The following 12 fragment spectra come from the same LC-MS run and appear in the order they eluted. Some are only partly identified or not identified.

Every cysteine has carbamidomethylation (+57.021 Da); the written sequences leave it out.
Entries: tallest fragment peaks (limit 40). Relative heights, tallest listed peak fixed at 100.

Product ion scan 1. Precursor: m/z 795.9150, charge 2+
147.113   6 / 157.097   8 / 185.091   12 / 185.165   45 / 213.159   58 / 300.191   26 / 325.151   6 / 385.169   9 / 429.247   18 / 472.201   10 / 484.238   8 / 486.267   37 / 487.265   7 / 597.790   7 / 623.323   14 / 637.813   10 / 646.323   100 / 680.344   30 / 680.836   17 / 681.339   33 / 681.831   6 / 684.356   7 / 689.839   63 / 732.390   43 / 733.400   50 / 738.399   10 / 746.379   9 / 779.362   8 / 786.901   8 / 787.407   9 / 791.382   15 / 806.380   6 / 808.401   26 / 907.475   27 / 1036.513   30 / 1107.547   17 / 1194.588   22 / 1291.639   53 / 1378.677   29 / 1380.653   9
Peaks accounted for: 147.11 = y1, 429.25 = y4, 486.27 = y5, 623.32 = y6, 680.34 = y7, 808.40 = y8, 907.48 = y9, 1036.51 = y10, 1107.55 = y11, 1194.59 = y12, 597.79 = y12²⁺, 1291.64 = y13, 646.32 = y13²⁺, 1378.68 = y14, 689.84 = y14²⁺, 746.38 = y15²⁺, 213.16 = b2, 300.19 = b3, 684.36 = b7, 791.38 = y8-NH3, 637.81 = y13-NH3²⁺, 680.84 = y14-H2O²⁺, 185.17 = a2, 786.90 = precursor-H2O²⁺, 787.41 = precursor-NH3²⁺, 157.10 = internal SP-CO, 185.09 = internal SP, 385.17 = internal PSAE, 484.24 = internal PSAEV
Candidate: VLSPSAEVQGHGPGQK
Reliability: 99%

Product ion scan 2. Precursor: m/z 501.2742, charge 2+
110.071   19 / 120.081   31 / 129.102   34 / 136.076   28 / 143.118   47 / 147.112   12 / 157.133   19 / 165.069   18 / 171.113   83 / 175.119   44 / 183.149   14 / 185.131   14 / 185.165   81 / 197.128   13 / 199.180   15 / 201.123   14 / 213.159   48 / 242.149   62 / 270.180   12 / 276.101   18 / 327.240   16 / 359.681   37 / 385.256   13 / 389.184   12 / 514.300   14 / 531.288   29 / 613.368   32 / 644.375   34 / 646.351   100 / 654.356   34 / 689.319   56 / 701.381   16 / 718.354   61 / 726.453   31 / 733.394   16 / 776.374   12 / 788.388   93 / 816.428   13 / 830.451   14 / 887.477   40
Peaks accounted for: 175.12 = y1, 385.26 = y3, 514.30 = y4, 613.37 = y5, 726.45 = y6, 276.10 = b2, 389.18 = b3
Candidate: M(ox)QLVEPLR
Reliability: 90%

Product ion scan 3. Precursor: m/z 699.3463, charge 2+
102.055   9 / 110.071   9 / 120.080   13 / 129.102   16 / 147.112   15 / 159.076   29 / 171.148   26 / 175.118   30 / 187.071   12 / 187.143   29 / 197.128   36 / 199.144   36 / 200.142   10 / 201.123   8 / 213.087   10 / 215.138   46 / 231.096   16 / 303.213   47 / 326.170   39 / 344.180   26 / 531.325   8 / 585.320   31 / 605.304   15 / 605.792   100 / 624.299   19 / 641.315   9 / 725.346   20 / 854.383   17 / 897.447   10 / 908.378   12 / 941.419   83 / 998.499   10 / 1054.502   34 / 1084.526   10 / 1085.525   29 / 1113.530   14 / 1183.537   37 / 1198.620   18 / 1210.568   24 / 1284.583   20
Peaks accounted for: 147.11 = y1, 624.30 = y6, 725.35 = y7, 854.38 = y8, 941.42 = y9, 1054.50 = y10, 1183.54 = y11, 1284.58 = y12, 215.14 = b2, 344.18 = b3, 129.10 = y1-H2O, 197.13 = b2-H2O, 326.17 = b3-H2O, 187.14 = a2, 159.08 = internal TG, 201.12 = internal IS, 213.09 = internal TE-H2O, 231.10 = internal TE, 102.06 = imm(E), 120.08 = imm(F)
Candidate: ITEISETGGTFDK
Reliability: 99%

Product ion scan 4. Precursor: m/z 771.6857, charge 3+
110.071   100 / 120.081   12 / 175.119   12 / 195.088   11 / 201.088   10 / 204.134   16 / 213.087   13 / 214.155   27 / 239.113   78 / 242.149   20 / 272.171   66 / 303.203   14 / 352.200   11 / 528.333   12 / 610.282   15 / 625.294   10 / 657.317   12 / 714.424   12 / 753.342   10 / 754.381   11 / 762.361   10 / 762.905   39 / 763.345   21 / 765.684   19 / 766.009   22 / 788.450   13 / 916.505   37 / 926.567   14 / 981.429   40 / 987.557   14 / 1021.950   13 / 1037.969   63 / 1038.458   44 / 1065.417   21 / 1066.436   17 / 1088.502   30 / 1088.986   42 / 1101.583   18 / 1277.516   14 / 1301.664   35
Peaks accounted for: 175.12 = y1, 272.17 = y2, 657.32 = y10²⁺, 763.35 = y12²⁺, 981.43 = y16²⁺, 1037.97 = y17²⁺, 1088.50 = y18²⁺, 239.11 = b2, 352.20 = b3, 625.29 = b6, 765.68 = precursor-H2O³⁺, 766.01 = precursor-NH3³⁺, 213.09 = internal PD, 110.07 = imm(H), 120.08 = imm(F)
Candidate: HTISGEYPDETESFRYEPR
Reliability: 90%

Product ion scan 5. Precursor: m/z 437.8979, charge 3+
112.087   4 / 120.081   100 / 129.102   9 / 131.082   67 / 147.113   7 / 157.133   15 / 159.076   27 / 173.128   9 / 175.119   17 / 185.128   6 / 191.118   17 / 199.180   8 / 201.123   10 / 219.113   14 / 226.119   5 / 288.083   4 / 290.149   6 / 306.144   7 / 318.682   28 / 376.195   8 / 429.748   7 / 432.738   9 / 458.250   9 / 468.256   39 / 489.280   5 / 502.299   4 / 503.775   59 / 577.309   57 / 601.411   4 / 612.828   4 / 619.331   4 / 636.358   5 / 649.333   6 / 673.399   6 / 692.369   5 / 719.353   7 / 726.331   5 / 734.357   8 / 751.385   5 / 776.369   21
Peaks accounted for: 175.12 = y1, 636.36 = y5, 318.68 = y5²⁺, 751.39 = y6, 376.20 = y6²⁺, 432.74 = y7²⁺, 468.26 = y8²⁺, 503.78 = y9²⁺, 577.31 = y10²⁺, 612.83 = y11²⁺, 159.08 = b2, 306.14 = b3, 619.33 = y5-NH3, 734.36 = y6-NH3, 131.08 = a2, 157.13 = internal AI-CO, 185.13 = internal AI, 191.12 = internal AF-CO, 219.11 = internal AF, 290.15 = internal AFA, 112.09 = imm(R-NH3), 120.08 = imm(F)
Candidate: SAFAAIDTGFRR
Reliability: 99%

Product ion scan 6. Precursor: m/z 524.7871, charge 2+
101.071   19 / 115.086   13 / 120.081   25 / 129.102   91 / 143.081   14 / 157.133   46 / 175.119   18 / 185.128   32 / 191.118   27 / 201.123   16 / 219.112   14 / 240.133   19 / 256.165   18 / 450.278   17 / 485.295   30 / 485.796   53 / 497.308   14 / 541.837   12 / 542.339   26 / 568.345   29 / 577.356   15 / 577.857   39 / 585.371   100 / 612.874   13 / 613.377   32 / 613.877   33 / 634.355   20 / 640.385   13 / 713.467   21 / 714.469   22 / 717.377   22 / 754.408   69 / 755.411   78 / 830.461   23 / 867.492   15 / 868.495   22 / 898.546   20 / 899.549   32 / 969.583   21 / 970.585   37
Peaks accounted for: 717.38 = y7, 830.46 = y8, 219.11 = b2, 129.10 = y1-H2O, 201.12 = y2-NH3, 191.12 = a2, 120.08 = imm(F)
Candidate: AFLEADALAK
Reliability: 55%
Close rivals: something else (prob. 45%)
Likely co-fragmented peptide: KPTVAAADLAAIAGQKPVITR, charge 4, m/z 523.56; its peaks: 175.12 = y1, 497.31 = b5, 568.35 = b6, 585.37 = y5, 713.47 = y6, 754.41 = b8, 867.49 = b9, 898.55 = y8, 969.58 = y9

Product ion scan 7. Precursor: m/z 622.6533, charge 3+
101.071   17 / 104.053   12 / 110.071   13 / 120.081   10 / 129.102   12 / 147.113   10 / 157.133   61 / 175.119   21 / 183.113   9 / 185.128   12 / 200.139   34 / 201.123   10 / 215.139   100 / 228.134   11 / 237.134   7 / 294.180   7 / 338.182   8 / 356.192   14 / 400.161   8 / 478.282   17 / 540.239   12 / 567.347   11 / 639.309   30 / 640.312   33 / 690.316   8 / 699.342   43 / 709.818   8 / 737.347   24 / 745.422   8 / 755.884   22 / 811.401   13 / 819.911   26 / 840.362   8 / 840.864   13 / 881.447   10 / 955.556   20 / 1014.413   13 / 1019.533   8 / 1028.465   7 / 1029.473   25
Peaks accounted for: 175.12 = y1, 567.35 = y4, 699.34 = y11²⁺, 755.88 = y12²⁺, 819.91 = y13²⁺, 228.13 = b2, 356.19 = b3, 338.18 = b3-H2O, 200.14 = a2, 101.07 = imm(Q), 104.05 = imm(M), 110.07 = imm(H)
Candidate: NLQLPMQMVEDHVRR
Reliability: 90%

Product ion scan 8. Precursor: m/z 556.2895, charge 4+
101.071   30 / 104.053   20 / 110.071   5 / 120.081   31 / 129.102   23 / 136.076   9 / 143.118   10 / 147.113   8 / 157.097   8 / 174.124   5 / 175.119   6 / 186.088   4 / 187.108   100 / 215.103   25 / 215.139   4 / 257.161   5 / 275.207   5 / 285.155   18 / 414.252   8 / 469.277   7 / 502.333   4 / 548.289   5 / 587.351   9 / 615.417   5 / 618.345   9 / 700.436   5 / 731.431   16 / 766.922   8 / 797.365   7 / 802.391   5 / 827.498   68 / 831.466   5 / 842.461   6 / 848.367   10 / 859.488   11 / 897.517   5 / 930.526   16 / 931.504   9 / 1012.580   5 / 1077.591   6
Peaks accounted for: 147.11 = y1, 275.21 = y2, 618.35 = y5, 731.43 = y6, 859.49 = y7, 930.53 = y8, 1077.59 = y9, 766.92 = y14²⁺, 215.10 = b2, 129.10 = y1-H2O, 842.46 = y7-NH3, 187.11 = a2, 101.07 = imm(Q), 104.05 = imm(M), 120.08 = imm(F)
Candidate: DVMTDKPGVTTFAQLEDVKK
Reliability: 90%
Likely co-fragmented peptide: VGQPDLLTIR, charge 2, m/z 556.32; its peaks: 157.10 = b2, 175.12 = y1, 285.16 = b3, 502.33 = y4, 615.42 = y5, 827.50 = y7, 1012.58 = y9

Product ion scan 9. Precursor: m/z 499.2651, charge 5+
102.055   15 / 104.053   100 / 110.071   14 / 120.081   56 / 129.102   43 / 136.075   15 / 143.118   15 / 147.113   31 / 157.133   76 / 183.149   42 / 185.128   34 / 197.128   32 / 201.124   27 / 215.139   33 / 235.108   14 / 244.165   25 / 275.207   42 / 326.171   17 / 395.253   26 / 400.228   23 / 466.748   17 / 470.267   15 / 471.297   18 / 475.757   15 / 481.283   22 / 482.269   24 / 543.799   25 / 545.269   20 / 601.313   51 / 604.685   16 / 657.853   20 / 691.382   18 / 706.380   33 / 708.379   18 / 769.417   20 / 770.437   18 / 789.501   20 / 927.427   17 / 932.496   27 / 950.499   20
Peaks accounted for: 147.11 = y1, 275.21 = y2, 769.42 = y6, 470.27 = y8²⁺, 543.80 = y9²⁺, 601.31 = y10²⁺, 657.85 = y11²⁺, 706.38 = y12²⁺, 950.50 = b9, 475.76 = b9²⁺, 129.10 = y1-H2O, 932.50 = b9-H2O, 466.75 = b9-H2O²⁺, 102.06 = a1, 215.14 = a2, 157.13 = internal IA-CO, 185.13 = internal IA, 326.17 = internal PID, 104.05 = imm(M), 110.07 = imm(H), 120.08 = imm(F)
Candidate: EIAPRPNATMPIDFGIHELDKK
Reliability: 90%

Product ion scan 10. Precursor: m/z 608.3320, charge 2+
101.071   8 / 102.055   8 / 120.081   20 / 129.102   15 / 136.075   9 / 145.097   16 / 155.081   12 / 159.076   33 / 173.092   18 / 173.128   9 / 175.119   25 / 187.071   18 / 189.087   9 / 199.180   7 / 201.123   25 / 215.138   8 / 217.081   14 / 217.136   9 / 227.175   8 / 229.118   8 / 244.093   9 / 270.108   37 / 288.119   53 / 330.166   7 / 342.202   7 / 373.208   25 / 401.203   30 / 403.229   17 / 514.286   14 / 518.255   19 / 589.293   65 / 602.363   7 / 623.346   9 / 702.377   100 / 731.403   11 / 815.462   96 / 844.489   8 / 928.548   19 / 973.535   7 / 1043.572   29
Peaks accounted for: 175.12 = y1, 403.23 = y3, 518.26 = y4, 589.29 = y5, 702.38 = y6, 815.46 = y7, 928.55 = y8, 1043.57 = y9, 173.09 = b2, 288.12 = b3, 401.20 = b4, 514.29 = b5, 155.08 = b2-H2O, 270.11 = b3-H2O, 145.10 = a2, 373.21 = a4, 189.09 = internal TD-CO, 199.18 = internal IL-CO, 201.12 = internal DI-CO, 217.08 = internal TD, 227.18 = internal IL, 229.12 = internal DI, 330.17 = internal TDI, 342.20 = internal DIL
Candidate: ATDILLADIDR
Reliability: 25%
Close rivals: ATDILIADIDR (prob. 25%); ATDLLLADIDR (prob. 25%); ATDILIADLDR (prob. 25%)
The I/L forms fit the peaks equally well.
Likely co-fragmented peptide: DADQM(ox)SIAEIEKELGR, charge 3, m/z 607.63; its peaks: 187.07 = b2, 602.36 = y5, 731.40 = y6, 844.49 = y7, 973.54 = y8

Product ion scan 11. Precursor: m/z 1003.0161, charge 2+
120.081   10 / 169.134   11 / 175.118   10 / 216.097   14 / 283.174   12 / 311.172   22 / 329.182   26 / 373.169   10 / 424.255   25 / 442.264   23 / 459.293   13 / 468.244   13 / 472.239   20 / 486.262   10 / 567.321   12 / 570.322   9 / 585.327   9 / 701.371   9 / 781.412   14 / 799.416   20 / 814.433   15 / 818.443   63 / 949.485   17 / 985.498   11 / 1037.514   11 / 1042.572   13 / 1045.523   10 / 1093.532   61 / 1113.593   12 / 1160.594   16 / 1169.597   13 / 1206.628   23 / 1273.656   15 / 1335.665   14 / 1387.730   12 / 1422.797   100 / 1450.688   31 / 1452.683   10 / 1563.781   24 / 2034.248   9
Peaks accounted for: 459.29 = y4, 818.44 = y7, 949.49 = y8, 1093.53 = y10, 1206.63 = y11, 1335.67 = y12, 1450.69 = y13, 1563.78 = y14, 216.10 = b3, 329.18 = b4, 442.26 = b5, 799.42 = b8, 311.17 = b4-H2O, 424.26 = b5-H2O, 781.41 = b8-H2O, 1169.60 = b12-H2O, 120.08 = imm(F)
Candidate: GGTILLDEIGSMPFDLQAK
Reliability: 99%

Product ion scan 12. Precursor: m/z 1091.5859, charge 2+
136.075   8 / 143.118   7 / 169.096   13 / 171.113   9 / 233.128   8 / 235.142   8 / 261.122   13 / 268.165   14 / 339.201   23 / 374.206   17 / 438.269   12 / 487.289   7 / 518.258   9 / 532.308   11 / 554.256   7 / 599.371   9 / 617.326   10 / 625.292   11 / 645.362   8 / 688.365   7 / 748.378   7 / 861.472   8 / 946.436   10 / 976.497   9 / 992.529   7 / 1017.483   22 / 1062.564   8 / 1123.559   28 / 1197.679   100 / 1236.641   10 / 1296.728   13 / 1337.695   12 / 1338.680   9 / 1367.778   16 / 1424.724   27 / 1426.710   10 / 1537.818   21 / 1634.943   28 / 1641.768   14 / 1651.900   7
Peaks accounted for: 532.31 = y5, 748.38 = y7, 861.47 = y8, 976.50 = y9, 1123.56 = y10, 1236.64 = y11, 1337.70 = y12, 1424.72 = y13, 1537.82 = y14, 171.11 = b2, 645.36 = b6, 143.12 = a2, 374.21 = internal PYL, 487.29 = internal PYLL, 136.08 = imm(Y)
Candidate: AVTPYLLSTIFDLTDGQSLK
Reliability: 99%
Likely co-fragmented peptide: EGFAIVAEEAPAAGGEAAPAVAVPIAQLLASADAK, charge 3, m/z 1092.57; its peaks: 518.26 = b5, 617.33 = b6, 688.37 = b7, 1017.48 = b10, 1197.68 = y12, 1634.94 = y17, 1641.77 = b18

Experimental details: Digest: trypsin. Precursors were fragmented using HCD; instrument: Orbitrap Exploris 480.